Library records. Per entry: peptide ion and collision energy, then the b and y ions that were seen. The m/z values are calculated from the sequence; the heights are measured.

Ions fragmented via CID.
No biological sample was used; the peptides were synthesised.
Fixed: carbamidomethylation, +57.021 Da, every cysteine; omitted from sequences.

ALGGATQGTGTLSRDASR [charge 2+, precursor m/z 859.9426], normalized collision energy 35
242.150 1 b3
262.151 1 y2
299.171 1 b4
333.188 37 y3
370.208 3 b5
448.215 6 y4
471.256 2 b6
532.278 1 y10(2+)
560.789 5 y11(2+)
599.315 2 b7
604.316 2 y5
624.818 3 y12(2+)
636.339 1 b14(2+)
656.336 4 b8
675.342 6 y13(2+)
691.348 4 y6
693.852 2 b15(2+)
710.861 4 y14(2+)
729.371 3 b16(2+)
739.371 8 y15(2+)
757.384 4 b9
767.882 19 y16(2+)
772.887 2 b17(2+)
804.432 3 y7
814.405 7 b10
824.424 7 y17(2+)
905.480 2 y8
915.453 1 b11
962.501 2 y9
1028.537 2 b12
1063.549 3 y10
1120.571 3 y11
1248.629 1 y12
1271.670 9 b14
1349.677 1 y13
1386.697 100 b15
1457.734 4 b16
1534.757 1 y16
1544.766 13 b17

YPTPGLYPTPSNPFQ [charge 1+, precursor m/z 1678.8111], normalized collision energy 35
505.241 1 y4
592.273 1 y5
629.329 7 b6
689.325 22 y6
790.373 1 y7
792.393 8 b7
887.426 72 y8
889.445 1 b8
990.493 21 b9
1050.489 44 y9
1087.546 1 b10
1163.573 4 y10
1174.578 7 b11
1220.595 5 y11
1288.621 40 b12
1317.647 100 y12
1385.674 2 b13
1418.695 23 y13
1515.748 12 y14
1532.742 17 b14

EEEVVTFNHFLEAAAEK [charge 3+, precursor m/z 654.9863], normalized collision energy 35
209.618 1 y4(2+)
245.137 1 y5(2+)
259.092 1 b2
276.155 1 y2
309.658 1 y6(2+)
347.193 1 y3
366.200 1 y7(2+)
388.135 1 b3
418.230 1 y4
439.735 1 y8(2+)
487.203 1 b4
489.267 2 y5
508.264 2 y9(2+)
543.249 1 b9(2+)
565.285 9 y10(2+)
586.272 1 b5
616.783 1 b10(2+)
618.309 4 y6
638.820 15 y11(2+)
673.325 1 b11(2+)
687.320 1 b6
689.344 100 y12(2+)
731.393 2 y7
737.846 1 b12(2+)
738.878 98 y13(2+)
773.365 1 b13(2+)
788.412 14 y14(2+)
808.883 1 b14(2+)
834.388 1 b7
844.402 1 b15(2+)
852.933 12 y15(2+)
878.462 1 y8
908.923 1 b16(2+)
917.455 1 y16(2+)
948.431 1 b8
1015.521 1 y9
1085.490 1 b9
1129.564 1 y10
1232.558 1 b10
1276.632 1 y11
1345.642 1 b11
1377.680 1 y12

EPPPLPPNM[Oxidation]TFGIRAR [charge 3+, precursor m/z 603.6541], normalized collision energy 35
175.119 1 y1
201.632 1 y3(2+)
227.103 1 b2
246.156 1 y2
258.174 1 y4(2+)
324.155 1 b3
360.219 1 y6(2+)
402.257 1 y3
410.743 1 y7(2+)
421.208 1 b4
484.261 1 y8(2+)
515.341 1 y4
534.292 1 b5
541.282 1 y9(2+)
589.809 3 y10(2+)
631.345 1 b6
638.335 100 y11(2+)
694.877 3 y12(2+)
719.431 1 y6
728.398 1 b7
743.403 13 y13(2+)
782.403 2 b14(2+)
791.930 21 y14(2+)
817.922 1 b15(2+)
820.479 1 y7
840.456 1 y15(2+)
842.441 1 b8
967.514 1 y8
989.476 1 b9
1081.557 1 y9
1090.524 1 b10
1275.663 1 y11
1388.747 1 y12

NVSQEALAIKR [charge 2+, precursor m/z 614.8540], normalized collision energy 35
175.119 5 y1
214.119 13 b2
301.151 16 b3
303.214 15 y2
336.232 1 y6(2+)
400.753 3 y7(2+)
416.298 28 y3
429.209 4 b4
464.782 9 y8(2+)
487.335 49 y4
508.298 100 y9(2+)
557.833 42 y10(2+)
558.252 42 b5
600.419 39 y5
629.289 5 b6
671.456 63 y6
742.373 10 b7
800.499 62 y7
813.410 13 b8
926.494 10 b9
928.557 41 y8
1015.589 56 y9
1054.589 2 b10

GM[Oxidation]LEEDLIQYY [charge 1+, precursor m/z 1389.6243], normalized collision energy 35
447.191 5 b4
473.203 1 y3
576.233 10 b5
586.287 2 y4
691.260 14 b6
699.371 3 y5
804.344 38 b7
814.398 3 y6
917.428 100 b8
943.441 2 y7
1045.487 43 b9
1072.483 1 y8
1185.567 1 y9
1208.550 73 b10